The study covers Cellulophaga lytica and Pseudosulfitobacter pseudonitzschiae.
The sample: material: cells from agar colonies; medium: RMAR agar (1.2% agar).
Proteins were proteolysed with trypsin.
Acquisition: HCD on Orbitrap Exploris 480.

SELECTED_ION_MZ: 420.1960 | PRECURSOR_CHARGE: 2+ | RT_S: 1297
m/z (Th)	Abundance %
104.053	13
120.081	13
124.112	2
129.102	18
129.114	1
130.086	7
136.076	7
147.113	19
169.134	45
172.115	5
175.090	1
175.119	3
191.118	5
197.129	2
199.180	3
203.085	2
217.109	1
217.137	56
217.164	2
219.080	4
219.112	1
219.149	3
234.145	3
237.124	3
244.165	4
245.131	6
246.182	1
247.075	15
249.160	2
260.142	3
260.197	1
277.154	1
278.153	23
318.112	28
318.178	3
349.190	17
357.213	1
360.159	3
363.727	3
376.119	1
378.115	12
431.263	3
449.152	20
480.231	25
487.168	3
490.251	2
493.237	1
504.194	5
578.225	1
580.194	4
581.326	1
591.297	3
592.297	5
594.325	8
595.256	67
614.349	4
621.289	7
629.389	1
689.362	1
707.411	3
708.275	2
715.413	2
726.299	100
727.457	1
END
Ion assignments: {"147.113": "y1 +K", "278.153": "y2 +M", "349.190": "y3 +A", "480.231": "y4 +M", "595.256": "y5 +D", "726.299": "y6 +M", "245.131": "b2 +IM", "360.159": "b3 +D", "129.102": "y1-H2O", "130.086": "y1-NH3", "260.142": "y2-H2O", "578.225": "y5-NH3", "217.137": "a2", "175.090": "internal MA-CO", "203.085": "internal MA", "219.080": "internal MD-CO", "247.075": "internal MD", "318.112": "internal DMA", "378.115": "internal MDM", "449.152": "internal MDMA", "104.053": "immonium M"}
Best match: IMDMAMK - very high, 99%
Modifications: none | Theoretical neutral mass: 838.3751 Da | Mass error: +2.8 ppm | Explained intensity: 72% | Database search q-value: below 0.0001 | Taxon: Cellulophaga lytica | Order not fixed by the main ion series: none